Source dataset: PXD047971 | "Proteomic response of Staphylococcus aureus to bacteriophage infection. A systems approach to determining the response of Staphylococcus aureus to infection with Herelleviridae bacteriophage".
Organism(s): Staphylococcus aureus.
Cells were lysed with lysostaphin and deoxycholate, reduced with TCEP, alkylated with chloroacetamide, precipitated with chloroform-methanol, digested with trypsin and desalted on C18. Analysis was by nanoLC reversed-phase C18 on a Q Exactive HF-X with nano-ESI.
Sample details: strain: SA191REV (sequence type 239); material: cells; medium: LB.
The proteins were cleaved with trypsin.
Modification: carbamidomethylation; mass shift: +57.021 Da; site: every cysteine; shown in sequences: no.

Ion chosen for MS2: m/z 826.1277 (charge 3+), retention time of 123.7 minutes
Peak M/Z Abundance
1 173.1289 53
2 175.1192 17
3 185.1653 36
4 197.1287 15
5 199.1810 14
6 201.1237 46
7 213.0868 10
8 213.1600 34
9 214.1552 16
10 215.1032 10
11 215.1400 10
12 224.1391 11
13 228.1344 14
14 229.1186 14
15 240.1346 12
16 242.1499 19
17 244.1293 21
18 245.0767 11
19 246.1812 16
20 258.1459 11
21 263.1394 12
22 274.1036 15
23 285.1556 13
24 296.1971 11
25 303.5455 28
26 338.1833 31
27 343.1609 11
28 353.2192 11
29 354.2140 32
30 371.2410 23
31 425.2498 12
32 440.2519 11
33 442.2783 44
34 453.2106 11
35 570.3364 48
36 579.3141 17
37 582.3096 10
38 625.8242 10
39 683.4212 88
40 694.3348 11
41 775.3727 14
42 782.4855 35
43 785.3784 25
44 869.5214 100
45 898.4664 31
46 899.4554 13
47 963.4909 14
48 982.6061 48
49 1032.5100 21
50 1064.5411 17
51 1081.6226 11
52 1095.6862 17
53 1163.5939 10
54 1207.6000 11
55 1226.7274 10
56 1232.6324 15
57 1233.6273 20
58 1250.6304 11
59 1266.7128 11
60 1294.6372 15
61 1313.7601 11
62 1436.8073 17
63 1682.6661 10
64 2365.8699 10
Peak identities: 173.1289 [a2], 175.1192 [y1], 185.1653 [internal LV-CO], 197.1287 [internal PV], 201.1237 [b2], 213.1600 [internal LV], 214.1552 [internal LQ-CO], 240.1346 [b3-H2O], 242.1499 [internal LQ], 244.1293 [internal VGS], 258.1459 [b3], 354.2140 [y3-NH3], 371.2410 [y3], 425.2498 [y4-NH3], 440.2519 [b5-H2O], 442.2783 [y4], 570.3364 [y5], 582.3096 [b12^2+], 625.8242 [b13^2+], 683.4212 [y6], 782.4855 [y7], 869.5214 [y8], 982.6061 [y9], 1064.5411 [b11], 1095.6862 [y10], 1226.7274 [y11], 1232.6324 [b13-H2O], 1233.6273 [b13-H2O isotope], 1250.6304 [b13], 1313.7601 [y12]
Shortlist: {"TVGSLPSHDGLVSMLLSVLQAPVR": 0.98}
Modifications: none; Molecular formula: C109H186N30O33S; Precursor error: +3.8 ppm; Matched intensity: 63%; Backbone bonds with an ion: 14 of 23; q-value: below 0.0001; Protein match: Large ribosomal subunit protein uL10 (rplJ, P66048); Residues: 125-148; Organism: Staphylococcus aureus; Observed mass: 2475.361 Da
Probable second peptide in the scan: QGVQGISDLIAVSGEVNLDFADVK (3+, m/z 825.43): 246.1812 [y2], 285.1556 [b3], 579.3141 [y5], 785.3784 [b8], 898.4664 [b9]